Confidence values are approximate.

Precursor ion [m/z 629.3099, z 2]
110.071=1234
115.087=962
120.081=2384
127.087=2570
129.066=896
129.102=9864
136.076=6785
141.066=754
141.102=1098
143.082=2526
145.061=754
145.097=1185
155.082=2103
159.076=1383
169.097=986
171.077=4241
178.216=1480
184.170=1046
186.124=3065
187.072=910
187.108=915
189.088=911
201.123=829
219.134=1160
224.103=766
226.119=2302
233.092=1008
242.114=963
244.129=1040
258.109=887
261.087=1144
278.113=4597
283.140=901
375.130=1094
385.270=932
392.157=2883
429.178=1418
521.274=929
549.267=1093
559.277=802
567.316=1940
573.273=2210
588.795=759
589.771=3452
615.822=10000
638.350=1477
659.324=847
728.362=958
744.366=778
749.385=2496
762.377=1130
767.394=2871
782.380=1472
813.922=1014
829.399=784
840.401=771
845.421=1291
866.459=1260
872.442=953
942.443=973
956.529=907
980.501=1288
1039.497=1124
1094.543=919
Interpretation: YNNVEAGKYTV
Probability correct: 99%
Modifications: none
Formula: C56H84N14O19
Theoretical neutral mass: 1256.6037 Da
Protein match: Hydroxymethylglutaryl-CoA synthase, mitochondrial (HMGCS2, P54868)
Protein positions: 76-86
Order not fixed by the main ion series: G7-Y9, T10-V11
Marked peaks: [(136.076, "imm(Y)"), (278.113, "b2"), (392.157, "b3"), (767.394, "y7"), (749.385, "y7-H2O"), (567.316, "y5"), (638.350, "y6"), (980.501, "y9"), (866.459, "y8"), (219.134, "y2"), (261.087, "b2-NH3"), (1039.497, "b9"), (375.130, "b3-NH3"), (1094.543, "y10"), (258.109, "internal EAG"), (201.123, "y2-H2O")]

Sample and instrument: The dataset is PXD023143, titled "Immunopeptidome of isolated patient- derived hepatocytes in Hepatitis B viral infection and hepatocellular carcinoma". The sample originates from Homo sapiens. The peptides were analyzed without enzymatic digestion. For these measurements the instrument was Orbitrap Fusion Lumos and fragmentation was done by HCD.